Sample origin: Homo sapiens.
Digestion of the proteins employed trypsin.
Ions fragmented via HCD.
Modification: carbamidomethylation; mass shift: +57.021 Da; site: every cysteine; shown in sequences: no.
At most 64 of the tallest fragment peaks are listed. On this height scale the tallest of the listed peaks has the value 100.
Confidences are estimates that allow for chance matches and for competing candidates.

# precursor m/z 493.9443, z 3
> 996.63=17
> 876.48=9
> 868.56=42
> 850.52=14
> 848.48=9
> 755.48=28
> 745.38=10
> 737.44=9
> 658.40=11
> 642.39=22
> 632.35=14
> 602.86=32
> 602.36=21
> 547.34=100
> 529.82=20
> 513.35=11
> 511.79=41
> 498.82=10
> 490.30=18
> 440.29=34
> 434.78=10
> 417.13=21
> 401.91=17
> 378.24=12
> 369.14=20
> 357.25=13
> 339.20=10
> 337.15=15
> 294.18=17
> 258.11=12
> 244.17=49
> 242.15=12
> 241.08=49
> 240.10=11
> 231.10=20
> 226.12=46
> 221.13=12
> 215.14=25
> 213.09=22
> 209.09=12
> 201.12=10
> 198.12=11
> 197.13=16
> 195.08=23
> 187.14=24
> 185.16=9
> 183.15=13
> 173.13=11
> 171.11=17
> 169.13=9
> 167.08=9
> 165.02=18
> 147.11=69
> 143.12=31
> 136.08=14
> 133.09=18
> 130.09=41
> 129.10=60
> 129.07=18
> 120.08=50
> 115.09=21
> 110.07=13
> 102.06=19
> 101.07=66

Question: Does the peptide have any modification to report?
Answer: Modifications to report: none.

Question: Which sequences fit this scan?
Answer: EEQPQLLERIPK
Chance of being right: 0.98

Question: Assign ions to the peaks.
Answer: y1 147.11, y2 244.17, y3 357.25, y4 513.35, y5 642.39, y6 755.48, y6++ 378.24, y7 868.56, y7++ 434.78, y8 996.63, y8++ 498.82, y9++ 547.34, y1-H2O 129.10, y1-NH3 130.09, y8-NH3++ 490.30, y10-H2O++ 602.36, y10-NH3++ 602.86, b2-H2O 241.08, b3-H2O 369.14, a1 102.06, a2 231.10, internal QP-CO 198.12, internal QP 226.12, internal EQ-H2O 240.10, internal QL 242.15, internal EQ 258.11, internal PQL 339.20, immonium Q 101.07

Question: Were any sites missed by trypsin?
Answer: Count: 1. Location: after R9.

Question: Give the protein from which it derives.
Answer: Glutamate-rich protein 5 (ERICH5, Q6P6B1), residues 252 to 263.